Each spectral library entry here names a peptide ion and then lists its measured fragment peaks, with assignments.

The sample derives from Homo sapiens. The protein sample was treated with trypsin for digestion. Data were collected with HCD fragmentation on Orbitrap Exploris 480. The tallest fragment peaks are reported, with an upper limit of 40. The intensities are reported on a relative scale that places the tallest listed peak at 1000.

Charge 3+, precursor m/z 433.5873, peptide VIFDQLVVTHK
x=120.08 intensity=818 assignment=imm(F)
x=129.10 intensity=61 assignment=y1-H2O
x=130.09 intensity=58 assignment=y1-NH3
x=147.11 intensity=126 assignment=y1
x=159.09 intensity=57
x=170.06 intensity=67
x=171.15 intensity=59
x=175.12 intensity=67
x=185.17 intensity=1000 assignment=a2
x=213.16 intensity=238 assignment=b2
x=217.10 intensity=70
x=228.58 intensity=60
x=233.17 intensity=142 assignment=int(IF-CO)
x=235.11 intensity=127 assignment=int(FD-CO)
x=239.11 intensity=140 assignment=int(TH)
x=244.09 intensity=110 assignment=int(DQ)
x=261.16 intensity=56 assignment=int(IF)
x=263.10 intensity=193 assignment=int(FD)
x=266.16 intensity=130 assignment=y2-H2O
x=280.13 intensity=76
x=284.17 intensity=294 assignment=y2
x=338.18 intensity=71 assignment=int(VTH)
x=357.18 intensity=70 assignment=int(DQL)
x=367.21 intensity=60 assignment=y3-H2O
x=385.22 intensity=314 assignment=y3
x=391.16 intensity=346 assignment=int(FDQ)
x=403.75 intensity=71 assignment=y7-H2O++
x=404.24 intensity=77 assignment=y7-NH3++
x=466.28 intensity=74 assignment=y4-H2O
x=470.27 intensity=71 assignment=y8++
x=484.29 intensity=472 assignment=y4
x=504.25 intensity=114 assignment=int(IFDQ)
x=543.80 intensity=90 assignment=y9++
x=583.36 intensity=490 assignment=y5
x=603.32 intensity=78 assignment=b5
x=669.38 intensity=56
x=696.44 intensity=279 assignment=y6
x=807.47 intensity=123 assignment=y7-NH3
x=824.50 intensity=101 assignment=y7
x=939.53 intensity=253 assignment=y8
Conf.: firm, 99%

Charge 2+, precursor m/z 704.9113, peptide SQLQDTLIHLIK
x=120.08 intensity=37
x=129.10 intensity=68 assignment=y1-H2O
x=130.09 intensity=73 assignment=y1-NH3
x=131.12 intensity=40
x=136.08 intensity=43
x=147.11 intensity=157 assignment=y1
x=159.09 intensity=45
x=175.12 intensity=40
x=181.06 intensity=169
x=188.10 intensity=37 assignment=a2
x=198.09 intensity=38 assignment=b2-H2O
x=199.07 intensity=82 assignment=b2-NH3
x=216.10 intensity=1000 assignment=b2
x=242.15 intensity=68 assignment=int(QL)
x=251.15 intensity=80 assignment=int(IH)
x=260.20 intensity=79 assignment=y2
x=328.13 intensity=87
x=329.18 intensity=150 assignment=b3
x=357.18 intensity=40 assignment=int(LQD)
x=364.23 intensity=75 assignment=int(LIH)
x=373.28 intensity=68 assignment=y3
x=510.34 intensity=268 assignment=y4
x=580.30 intensity=46
x=597.37 intensity=45 assignment=y10++
x=623.42 intensity=106 assignment=y5
x=693.39 intensity=68
x=708.37 intensity=44
x=736.51 intensity=74 assignment=y6
x=806.48 intensity=53
x=821.45 intensity=121
x=837.55 intensity=145 assignment=y7
x=917.51 intensity=41
x=934.54 intensity=143
x=952.58 intensity=367 assignment=y8
x=1047.62 intensity=71
x=1062.63 intensity=45 assignment=y9-H2O
x=1063.62 intensity=155 assignment=y9-NH3
x=1080.64 intensity=285 assignment=y9
x=1149.62 intensity=44 assignment=b10
x=1193.72 intensity=365 assignment=y10
Conf.: firm, 99%

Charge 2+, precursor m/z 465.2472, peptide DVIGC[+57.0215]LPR
x=120.08 intensity=137
x=127.09 intensity=823
x=129.10 intensity=202
x=130.09 intensity=134
x=147.11 intensity=203
x=155.08 intensity=448
x=159.09 intensity=395
x=170.06 intensity=163
x=175.12 intensity=225 assignment=y1
x=187.11 intensity=925 assignment=a2
x=215.10 intensity=295 assignment=b2
x=218.15 intensity=120
x=244.17 intensity=223
x=255.15 intensity=171 assignment=y2-NH3
x=272.17 intensity=217 assignment=y2
x=293.69 intensity=117
x=294.18 intensity=119
x=331.23 intensity=99
x=366.25 intensity=114
x=436.73 intensity=222
x=445.17 intensity=94
x=458.92 intensity=113
x=459.26 intensity=121
x=460.28 intensity=115
x=502.26 intensity=87
x=533.29 intensity=115
x=545.29 intensity=137 assignment=y4
x=587.35 intensity=96
x=589.32 intensity=290
x=602.31 intensity=1000 assignment=y5
x=615.35 intensity=170
x=632.37 intensity=181
x=648.31 intensity=196
x=662.33 intensity=130
x=675.36 intensity=107
x=687.44 intensity=81
x=715.39 intensity=743 assignment=y6
x=745.45 intensity=79
x=761.40 intensity=104
x=775.40 intensity=587
Conf.: firm, 99%

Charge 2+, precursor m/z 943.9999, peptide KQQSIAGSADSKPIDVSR
x=129.06 intensity=164
x=129.10 intensity=210
x=131.07 intensity=250
x=149.08 intensity=362
x=175.12 intensity=160 assignment=y1
x=223.12 intensity=159
x=228.59 intensity=339
x=240.13 intensity=145 assignment=b2-NH3
x=361.22 intensity=433 assignment=y3
x=385.22 intensity=164 assignment=b3
x=491.25 intensity=137
x=585.33 intensity=246 assignment=b5
x=656.37 intensity=179 assignment=b6
x=686.38 intensity=623 assignment=y6
x=807.42 intensity=145 assignment=y16-NH3++
x=871.45 intensity=205
x=879.96 intensity=179 assignment=y17++
x=901.51 intensity=711 assignment=y8
x=926.49 intensity=156
x=927.48 intensity=173
x=935.00 intensity=217 assignment=p-H2O++
x=935.49 intensity=414 assignment=p-NH3++
x=986.50 intensity=253 assignment=b10
x=1016.54 intensity=167 assignment=y9
x=1047.50 intensity=202
x=1053.51 intensity=138
x=1054.51 intensity=464
x=1087.57 intensity=147 assignment=y10
x=1104.51 intensity=297
x=1174.61 intensity=173 assignment=y11
x=1175.57 intensity=279
x=1201.61 intensity=183 assignment=b12
x=1231.63 intensity=764 assignment=y12
x=1302.67 intensity=1000 assignment=y13
x=1415.74 intensity=252 assignment=y14
x=1416.76 intensity=159
x=1502.78 intensity=393 assignment=y15
x=1526.78 intensity=180 assignment=b15
x=1527.79 intensity=219 assignment=b15 13C
x=1630.85 intensity=213 assignment=y16
Conf.: firm, 99%

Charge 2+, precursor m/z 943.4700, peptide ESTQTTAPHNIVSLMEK
x=129.10 intensity=133 assignment=y1-H2O
x=131.07 intensity=184
x=133.04 intensity=137
x=147.11 intensity=204 assignment=y1
x=149.08 intensity=189
x=175.12 intensity=234
x=228.59 intensity=123
x=230.11 intensity=127
x=258.15 intensity=107 assignment=y2-H2O
x=276.16 intensity=159 assignment=y2
x=343.14 intensity=124
x=390.14 intensity=140
x=407.20 intensity=166 assignment=y3
x=607.31 intensity=205 assignment=y5
x=706.38 intensity=125 assignment=y6
x=844.39 intensity=148
x=887.43 intensity=150
x=887.91 intensity=264
x=926.44 intensity=111
x=933.51 intensity=144 assignment=y8
x=934.47 intensity=123 assignment=p-H2O++
x=935.44 intensity=1000
x=980.50 intensity=134
x=1005.49 intensity=214
x=1006.48 intensity=250
x=1076.53 intensity=325
x=1077.52 intensity=179
x=1167.62 intensity=846 assignment=y10
x=1210.57 intensity=138
x=1238.66 intensity=219 assignment=y11
x=1279.62 intensity=124 assignment=b12
x=1280.62 intensity=272
x=1296.61 intensity=123
x=1297.60 intensity=177
x=1339.70 intensity=247 assignment=y12
x=1349.66 intensity=130
x=1367.65 intensity=384
x=1368.64 intensity=218
x=1438.69 intensity=222
x=1440.76 intensity=183 assignment=y13
Conf.: firm, 99%